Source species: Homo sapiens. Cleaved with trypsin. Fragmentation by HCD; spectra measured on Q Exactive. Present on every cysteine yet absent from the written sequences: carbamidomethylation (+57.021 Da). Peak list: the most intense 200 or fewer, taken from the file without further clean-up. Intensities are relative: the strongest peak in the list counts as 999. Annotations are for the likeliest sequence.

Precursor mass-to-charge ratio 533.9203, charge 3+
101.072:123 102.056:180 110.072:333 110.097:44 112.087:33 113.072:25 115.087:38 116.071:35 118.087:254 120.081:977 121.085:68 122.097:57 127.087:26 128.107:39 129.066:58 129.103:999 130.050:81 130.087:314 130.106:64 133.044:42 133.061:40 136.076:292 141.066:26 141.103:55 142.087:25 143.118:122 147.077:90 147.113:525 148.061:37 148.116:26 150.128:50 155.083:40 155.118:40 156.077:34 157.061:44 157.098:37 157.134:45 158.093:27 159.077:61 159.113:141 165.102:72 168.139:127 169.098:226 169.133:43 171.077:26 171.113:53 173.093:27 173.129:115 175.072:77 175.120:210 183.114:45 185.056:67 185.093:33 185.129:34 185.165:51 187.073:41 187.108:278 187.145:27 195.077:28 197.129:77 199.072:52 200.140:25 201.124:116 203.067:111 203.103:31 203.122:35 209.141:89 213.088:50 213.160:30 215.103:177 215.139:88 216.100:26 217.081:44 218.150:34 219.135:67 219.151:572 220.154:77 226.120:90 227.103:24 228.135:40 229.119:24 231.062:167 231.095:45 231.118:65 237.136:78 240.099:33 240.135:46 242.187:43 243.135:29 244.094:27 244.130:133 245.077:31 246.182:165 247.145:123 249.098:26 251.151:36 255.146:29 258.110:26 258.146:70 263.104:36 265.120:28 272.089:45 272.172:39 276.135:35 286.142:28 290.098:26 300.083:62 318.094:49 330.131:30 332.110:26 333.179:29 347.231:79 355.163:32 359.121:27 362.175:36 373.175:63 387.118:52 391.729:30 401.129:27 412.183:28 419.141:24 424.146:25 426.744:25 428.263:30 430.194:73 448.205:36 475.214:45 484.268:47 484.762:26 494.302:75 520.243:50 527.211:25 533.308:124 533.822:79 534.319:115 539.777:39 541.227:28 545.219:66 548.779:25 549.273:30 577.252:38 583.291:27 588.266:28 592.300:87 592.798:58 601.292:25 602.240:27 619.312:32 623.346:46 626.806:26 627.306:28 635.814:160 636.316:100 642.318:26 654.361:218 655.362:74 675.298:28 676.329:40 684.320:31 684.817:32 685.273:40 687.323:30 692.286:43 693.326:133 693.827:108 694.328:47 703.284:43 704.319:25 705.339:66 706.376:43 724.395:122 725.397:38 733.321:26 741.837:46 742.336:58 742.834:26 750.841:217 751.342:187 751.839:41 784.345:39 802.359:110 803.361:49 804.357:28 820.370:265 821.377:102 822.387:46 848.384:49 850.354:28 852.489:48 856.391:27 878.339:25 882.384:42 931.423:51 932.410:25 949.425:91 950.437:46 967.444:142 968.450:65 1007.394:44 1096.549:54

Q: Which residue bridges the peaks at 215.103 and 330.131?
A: The step is 115.028; aspartate (D) has residue mass 115.027 and matches it.

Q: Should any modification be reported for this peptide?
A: No, there is none to report.

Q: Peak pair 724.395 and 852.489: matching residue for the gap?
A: The residue matching the gap of 128.094 is lysine (K), residue mass 128.095.

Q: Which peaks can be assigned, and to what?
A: 147.113 [y1]; 246.182 [y2]; 347.231 [y3]; 494.302 [y4]; 623.346 [y5]; 724.395 [y6]; 852.489 [y7]; 426.744 [y7++]; 484.268 [y8++]; 1096.549 [y9]; 548.779 [y9++]; 592.300 [y10++]; 635.814 [y11++]; 693.326 [y12++]; 750.841 [y13++]; 215.103 [b2]; 330.131 [b3]; 129.103 [y1-H2O]; 130.087 [y1-NH3]; 706.376 [y6-H2O]; 539.777 [y9-H2O++]; 583.291 [y10-H2O++]; 626.806 [y11-H2O++]; 627.306 [y11-NH3++]; 684.320 [y12-H2O++]; 684.817 [y12-NH3++]; 741.837 [y13-H2O++]; 742.336 [y13-NH3++]; 545.219 [b10-NH3++]; 187.108 [a2]; 272.089 [internal DSS-H2O]; 290.098 [internal DSS]; 300.083 [internal DDS-H2O]; 318.094 [internal DDS]; 332.110 [internal SED]; 355.163 [internal EDK-H2O]; 373.175 [internal EDK]; 419.141 [internal DSSE]; 102.056 [E immonium]; 120.081 [F immonium]; 121.085 [F immonium iso1]; 130.106 [y1-H2O iso1]; 148.116 [y1 iso1]; 592.798 [y10++ iso1]; 636.316 [y11++ iso1]; 693.827 [y12++ iso1]; 694.328 [y12++ iso2]; 725.397 [y6 iso1]; 742.834 [y13-NH3++ iso1]; 751.342 [y13++ iso1]; 751.839 [y13++ iso2]

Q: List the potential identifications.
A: {"VDDSSEDKTEFTVK": "near certain"}